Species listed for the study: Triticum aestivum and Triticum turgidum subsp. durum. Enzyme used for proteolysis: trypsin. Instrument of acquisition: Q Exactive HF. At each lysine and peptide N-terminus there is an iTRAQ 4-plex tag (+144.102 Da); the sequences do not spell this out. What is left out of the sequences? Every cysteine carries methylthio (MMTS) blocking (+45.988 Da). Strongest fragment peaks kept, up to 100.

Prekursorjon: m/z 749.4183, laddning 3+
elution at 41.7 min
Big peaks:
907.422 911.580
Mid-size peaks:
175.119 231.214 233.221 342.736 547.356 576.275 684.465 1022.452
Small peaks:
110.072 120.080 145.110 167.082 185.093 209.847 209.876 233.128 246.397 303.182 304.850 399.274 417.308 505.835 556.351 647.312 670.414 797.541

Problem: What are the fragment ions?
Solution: tag ion = 145.110, y1+ = 175.119, b4++ = 342.736, b5++ = 399.274, b1+ = 417.308, b7++ = 505.835, b8-H2O++ = 547.356, b8++ = 556.351, y6+ = 576.275, y7+ = 647.312, b10++ = 670.414, b4+ = 684.465, b5+ = 797.541, y9+ = 907.422, b6+ = 911.580, y10+ = 1022.452

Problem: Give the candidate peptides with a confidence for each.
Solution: KPAVINVTIDPYAGAESGR
Reliability: almost certain

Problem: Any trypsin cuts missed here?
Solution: No.